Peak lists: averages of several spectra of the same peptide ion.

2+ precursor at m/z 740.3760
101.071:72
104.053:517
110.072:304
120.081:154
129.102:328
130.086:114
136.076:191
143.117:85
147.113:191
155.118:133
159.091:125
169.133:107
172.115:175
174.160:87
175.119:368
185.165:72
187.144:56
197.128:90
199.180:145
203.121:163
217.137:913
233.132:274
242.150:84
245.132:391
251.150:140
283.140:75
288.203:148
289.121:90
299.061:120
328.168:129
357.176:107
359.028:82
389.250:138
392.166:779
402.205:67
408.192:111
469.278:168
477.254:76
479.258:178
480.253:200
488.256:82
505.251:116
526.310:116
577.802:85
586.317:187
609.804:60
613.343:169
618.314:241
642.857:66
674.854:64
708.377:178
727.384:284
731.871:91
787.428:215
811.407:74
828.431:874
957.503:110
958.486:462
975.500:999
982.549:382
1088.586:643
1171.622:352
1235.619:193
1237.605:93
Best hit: MIM(ox)LFTNSHTIR
Conf.: 99%
Mods: oxidation on M3
Chemical formula: C64H106N18O18S2
Share of listed intensity explained: 63%
Order not shown by the fragments: none
Fragment matches: imm M (104.053), imm H (110.072), imm F (120.081), y1 (175.119), a2 (217.137), b2 (245.132), y2 (288.203), b3-CH4SO (328.168), y3 (389.250), b3 (392.166), M(ox)LF internal (408.192), a4 (477.254), y8 2+ (488.256), b4 (505.251), y4 (526.310), y10-CH4SO 2+ (586.317), y10-NH3 2+ (609.804), y5 (613.343), y10 2+ (618.314), y11-CH4SO 2+ (642.857), y11 2+ (674.854), precursor-CH4SO 2+ (708.377), y6 (727.384), y7-NH3 (811.407), y7 (828.431), y8 (975.500), y9 (1088.586), y10-CH4SO (1171.622), y10 (1235.619)

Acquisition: The sample was prepared from Escherichia coli. For these spectra the fragmentation method was HCD.